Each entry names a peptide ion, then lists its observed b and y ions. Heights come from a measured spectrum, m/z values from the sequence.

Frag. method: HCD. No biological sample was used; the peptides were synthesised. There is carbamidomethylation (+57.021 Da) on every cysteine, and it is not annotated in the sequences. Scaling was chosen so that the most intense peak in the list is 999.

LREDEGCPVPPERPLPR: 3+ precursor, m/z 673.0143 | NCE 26
481.28 : 999 y8^2
752.39 : 996 y13^2
874.43 : 850 y15^2
687.87 : 840 y12^2
319.71 : 561 y5^2
514.26 : 552 b4
860.36 : 544 b7
579.34 : 514 y10^2
961.56 : 459 y8
175.12 : 436 y1
1056.48 : 343 b9
768.37 : 311 b13^2
643.30 : 258 b5
1379.63 : 224 b12
921.96 : 201 b16^2
809.90 : 196 y14^2
430.68 : 168 b7^2
270.19 : 165 b2
479.21 : 162 b8^2

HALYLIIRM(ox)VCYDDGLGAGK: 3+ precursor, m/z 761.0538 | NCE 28
209.10 : 999 b2
1037.03 : 516 y18^2
147.11 : 482 y1
980.49 : 308 y17^2
1072.55 : 298 y19^2
204.13 : 286 y2
890.43 : 271 b14^2
898.96 : 260 y16^2
332.19 : 152 y4
322.19 : 138 b3
502.30 : 137 y6
842.41 : 123 y15^2
617.33 : 114 y7
243.13 : 109 b4^2
711.42 : 104 b6
832.92 : 101 b13^2
598.33 : 100 b5
275.17 : 90 y3
732.35 : 79 y8
485.25 : 78 b4

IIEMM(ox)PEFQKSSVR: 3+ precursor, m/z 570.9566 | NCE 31
1077.57 : 999 y9
742.85 : 950 y12^2
539.29 : 834 y9^2
678.33 : 386 y11^2
612.81 : 384 y10^2
799.39 : 377 y13^2
227.18 : 363 b2
851.47 : 232 y7
175.12 : 146 y1
448.25 : 136 y4
576.35 : 136 y5
704.40 : 132 y6
356.22 : 76 b3
980.52 : 69 y8
426.24 : 62 y7^2
361.22 : 33 y3

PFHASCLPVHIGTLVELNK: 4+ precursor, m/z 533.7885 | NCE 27
660.39 : 999 y12^2
503.28 : 696 y4
709.36 : 432 b13^2
765.90 : 381 b14^2
602.35 : 372 y5
350.65 : 284 b6^2
562.33 : 232 y10^2
374.24 : 227 y3
873.50 : 225 y8
573.78 : 186 b10^2
382.86 : 161 b10^3
700.29 : 159 b6
261.16 : 135 y2
716.93 : 131 y13^2
301.68 : 130 y5^2
270.63 : 118 b5^2
407.19 : 111 b7^2
382.19 : 91 b3
986.59 : 85 y9
796.95 : 80 y14^2
879.95 : 80 b16^2
147.11 : 80 y1
815.43 : 70 b15^2
813.37 : 69 b7
453.22 : 69 b4
630.32 : 66 b11^2
658.83 : 61 b12^2
439.56 : 58 b12^3
679.03 : 51 y18^3
540.26 : 50 b5
440.59 : 46 y12^3
715.43 : 43 y6
611.86 : 39 y11^2
1009.49 : 35 b9
473.24 : 34 b13^3
455.72 : 31 b8^2
420.55 : 29 b11^3
227.12 : 26 b4^2
840.46 : 24 y15^2
1123.65 : 22 y10
358.22 : 19 y6^2
560.64 : 18 y15^3
245.13 : 14 b2
493.80 : 14 y9^2

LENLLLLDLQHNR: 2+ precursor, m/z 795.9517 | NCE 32
357.18 : 999 b3
1008.56 : 910 y8
895.47 : 727 y7
667.36 : 524 y5
782.39 : 521 y6
1121.64 : 480 y9
470.26 : 429 b4
243.13 : 354 b2
426.22 : 196 y3
583.34 : 196 b5
554.28 : 171 y4
289.16 : 128 y2
1234.73 : 76 y10
674.89 : 76 y11^2
1348.77 : 75 y11
561.32 : 67 y9^2
696.43 : 65 b6
175.12 : 63 y1
504.78 : 53 y8^2
617.87 : 39 y10^2
739.41 : 29 y12^2
448.24 : 24 y7^2
924.54 : 13 b8
809.51 : 13 b7
391.70 : 10 y6^2
1477.81 : 6 y12
1302.74 : 4 b11
1037.62 : 3 b9
1416.78 : 3 b12

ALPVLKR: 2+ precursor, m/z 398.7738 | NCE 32
306.71 : 999 y5^2
612.42 : 911 y5
416.30 : 486 y3
515.37 : 329 y4
175.12 : 145 y1
185.13 : 94 b2
303.21 : 47 y2
258.19 : 23 y4^2
363.26 : 16 y6^2
282.18 : 7 b3
381.25 : 4 b4
725.50 : 2 y6

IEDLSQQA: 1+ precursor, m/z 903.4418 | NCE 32
358.16 : 999 b3
218.11 : 204 y2
243.13 : 203 b2
471.24 : 117 b4
558.28 : 73 b5
346.17 : 51 y3
686.34 : 48 b6
433.20 : 37 y4
814.39 : 26 b7
546.29 : 6 y5

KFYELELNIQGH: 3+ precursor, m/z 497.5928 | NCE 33
156.08 : 999 y1
568.28 : 697 b4
568.28 : 697 y5
213.10 : 656 y2
681.36 : 460 b5
681.37 : 460 y6
341.16 : 359 y3
810.40 : 348 b6
810.41 : 348 y7
454.24 : 320 y4
439.23 : 94 b3
923.49 : 54 b7
923.49 : 54 y8
227.62 : 48 y4^2
276.17 : 45 b2
1037.53 : 34 b8
284.64 : 19 b4^2
284.65 : 19 y5^2

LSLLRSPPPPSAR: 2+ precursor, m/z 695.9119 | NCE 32
721.40 : 999 y7
808.43 : 677 y8
175.12 : 539 y1
583.39 : 367 b5
670.42 : 317 b6
432.77 : 240 b8^2
624.35 : 208 y6
201.12 : 191 b2
1216.70 : 164 b12
314.21 : 145 b3
527.29 : 112 y5
481.30 : 110 b9^2
864.53 : 90 b8
1145.67 : 86 b11
384.24 : 79 b7^2
361.20 : 70 y7^2
595.85 : 59 y11^2
246.16 : 58 y2
539.31 : 53 y10^2
427.29 : 51 b4
482.77 : 48 y9^2
430.24 : 46 y4
639.37 : 43 y12^2
961.58 : 38 b9
767.48 : 38 b7

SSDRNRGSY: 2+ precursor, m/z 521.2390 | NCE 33
376.69 : 999 y6^2
182.08 : 467 y1
175.07 : 272 b2
430.70 : 250 b8^2
596.28 : 237 y5
358.68 : 212 b6^2